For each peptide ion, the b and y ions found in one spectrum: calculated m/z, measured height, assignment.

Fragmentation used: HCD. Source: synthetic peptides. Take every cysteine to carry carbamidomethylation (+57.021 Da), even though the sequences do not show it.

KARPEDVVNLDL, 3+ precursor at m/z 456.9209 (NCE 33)
132.102 100 y1
200.139 15 b2
247.129 43 y2
349.185 37 b6 2+
356.240 7 b3
360.213 2 y3
398.719 84 b7 2+
448.253 57 b8 2+
474.256 1 y4
505.275 81 b9 2+
561.817 14 b10 2+
582.336 3 b5
619.330 10 b11 2+
697.363 26 b6
796.431 46 b7
895.500 31 b8
1009.543 21 b9

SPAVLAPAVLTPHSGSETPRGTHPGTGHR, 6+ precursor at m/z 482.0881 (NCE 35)
175.119 33 y1
185.092 32 b2
208.779 6 y6 3+
235.627 2 y4 2+
256.129 70 b3
264.138 2 y5 2+
312.178 3 y2
312.664 100 y6 2+
355.198 39 b4
369.199 14 y3
425.222 7 y12 3+
460.228 1 y9 2+
468.282 21 b5
470.247 17 y4
497.247 1 y14 3+
516.254 5 y15 3+
527.268 42 y5
539.319 16 b6
545.265 15 y16 3+
586.805 4 y11 2+
590.951 32 y17 3+
623.302 35 y18 3+
624.321 27 y6
637.329 7 y12 2+
656.984 5 y19 3+
694.679 3 y20 3+
701.850 3 y13 2+
707.409 4 b8
727.702 2 y21 3+
745.366 5 y14 2+
751.381 2 y22 3+
773.877 15 y15 2+
806.477 1 b9
817.393 42 y16 2+
885.923 5 y17 2+
934.449 12 y18 2+
984.973 2 y19 2+
1041.515 2 y20 2+

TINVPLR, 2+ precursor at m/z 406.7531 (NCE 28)
175.119 4 y1
215.139 13 b2
288.203 1 y2
329.182 7 b3
356.229 1 y6 2+
385.256 20 y3
428.250 1 b4
484.324 9 y4
598.367 100 y5
711.451 2 y6

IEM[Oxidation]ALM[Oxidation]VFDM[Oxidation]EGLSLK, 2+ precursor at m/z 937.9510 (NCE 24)
147.113 14 y1
243.134 12 b2
260.197 15 y2
347.229 46 y3
390.169 41 b3
460.313 6 y4
461.206 56 b4
517.334 22 y5
574.291 41 b5
646.377 11 y6
651.309 2 y11 2+
707.851 7 y12 2+
721.326 36 b6
743.370 2 y13 2+
793.412 19 y7
816.888 57 y14 2+
820.394 36 b7
881.409 10 y15 2+
908.439 47 y8
967.463 14 b8
1055.508 100 y9
1082.490 5 b9
1154.576 67 y10
1229.525 3 b10
1301.612 90 y11
1358.568 4 b11
1414.696 30 y12
1485.733 28 y13
1528.673 8 b13
1615.705 2 b14
1632.768 5 y14
1728.789 2 b15

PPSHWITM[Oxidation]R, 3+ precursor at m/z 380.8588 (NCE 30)
175.119 40 y1
195.113 3 b2
210.106 9 b4 2+
282.145 8 b3
303.145 36 b5 2+
322.154 28 y2
419.204 100 b4
423.202 63 y3
430.216 51 y6 2+
473.732 25 y7 2+
522.258 43 y8 2+
536.286 65 y4
605.283 20 b5
722.365 59 y5
859.424 6 y6
946.456 3 y7

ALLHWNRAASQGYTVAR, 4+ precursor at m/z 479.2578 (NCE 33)
175.119 24 y1
185.128 16 b2
223.640 3 y4 2+
246.156 39 y2
298.213 2 b3
345.224 41 y3
374.205 1 b10 3+
435.271 10 b4
446.272 100 y4
481.770 9 b8 2+
517.288 17 b9 2+
523.936 1 b14 3+
539.606 2 y14 3+
560.804 20 b10 2+
609.336 10 y5
621.351 3 b5
624.833 11 b11 2+
653.344 28 b12 2+
666.357 10 y6
734.876 1 b13 2+
735.394 2 b6
740.376 4 y13 2+
962.532 1 b8
1033.569 2 b9
1120.601 2 b10
1305.681 2 b12

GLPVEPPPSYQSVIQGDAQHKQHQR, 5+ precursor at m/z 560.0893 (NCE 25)
171.113 16 b2
175.119 2 y1
268.166 3 b3
303.178 1 y2
344.853 2 y8 3+
348.699 1 y5 2+
367.234 3 b4
383.195 2 y9 3+
402.203 4 y10 3+
417.228 3 y6 2+
440.236 2 y3
444.889 11 y11 3+
481.257 1 y7 2+
482.583 35 y12 3+
496.277 15 b5
515.606 8 y13 3+
516.776 11 y8 2+
544.617 32 y14 3+
568.295 6 y4
574.289 13 y9 2+
587.303 18 y15 3+
593.329 9 b6
602.800 100 y10 2+
641.658 13 y16 3+
666.829 92 y11 2+
670.668 12 y17 3+
690.382 3 b7
696.390 3 y5
703.019 47 y18 3+
723.371 88 y12 2+
735.370 8 y19 3+
767.721 10 y20 3+
772.906 15 y13 2+
816.422 43 y14 2+
874.467 1 b9
880.451 9 y15 2+
961.983 2 y16 2+
1005.499 1 y17 2+

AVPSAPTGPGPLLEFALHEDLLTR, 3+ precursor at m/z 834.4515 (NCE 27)
171.113 4 b2
175.119 1 y1
268.166 1 b3
276.167 1 y2
355.198 1 b4
426.235 8 b5
442.235 3 y7 2+
498.777 1 y8 2+
502.335 3 y4
534.296 1 y9 2+
607.830 2 y10 2+
617.362 1 y5
672.351 1 y11 2+
681.357 1 b8
746.404 3 y6
778.409 100 b9
833.962 2 y14 2+
835.431 4 b10
862.473 1 y15 2+
883.463 4 y7
910.999 15 y16 2+
939.510 10 y17 2+
990.033 6 y18 2+
996.547 1 y8
1038.560 65 y19 2+
1067.584 1 y9
1074.078 6 y20 2+
1113.594 1 b22 2+
1117.594 6 y21 2+
1166.121 8 y22 2+
1214.653 2 y10
1343.695 1 y11
1456.779 1 y12

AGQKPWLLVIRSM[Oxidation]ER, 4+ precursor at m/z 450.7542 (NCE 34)
129.066 16 b2
175.119 21 y1
257.124 5 b3
304.162 2 y2
334.679 2 b6 2+
347.669 2 y5 2+
378.222 1 y9 3+
385.219 3 b4
391.221 2 b7 2+
404.211 22 y6 2+
451.197 1 y3
453.745 46 y7 2+
472.599 7 y11 3+
482.272 2 b5
510.287 66 y8 2+
515.297 6 y12 3+
538.229 3 y4
566.829 20 y9 2+
576.991 3 y14 3+
659.869 13 y10 2+
668.352 23 b6
708.395 100 y11 2+
772.443 8 y12 2+
781.436 12 b7
894.520 2 b8

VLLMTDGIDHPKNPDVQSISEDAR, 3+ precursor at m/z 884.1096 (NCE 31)
175.119 7 y1
213.160 100 b2
246.156 57 y2
326.244 43 b3
361.183 5 y3
457.284 2 b4
490.226 3 y4
577.258 18 y5
608.794 7 y11 2+
665.815 2 y12 2+
673.359 1 b6
690.342 9 y6
729.863 3 y13 2+
730.380 3 b7
777.374 24 y7
778.389 26 y14 2+
823.914 3 b15 2+
846.919 19 y15 2+
873.448 1 b16 2+
904.432 8 y16 2+
905.432 20 y8
960.974 2 y17 2+
980.993 3 b18 2+
989.485 27 y18 2+
1004.501 19 y9
1046.998 14 y19 2+
1095.550 4 b10
1097.522 40 y20 2+
1119.528 4 y10
1163.042 36 y21 2+
1216.580 25 y11
1219.584 40 y22 2+
1276.126 4 y23 2+
1330.623 9 y12
1458.718 4 y13
1555.771 18 y14
1692.830 1 y15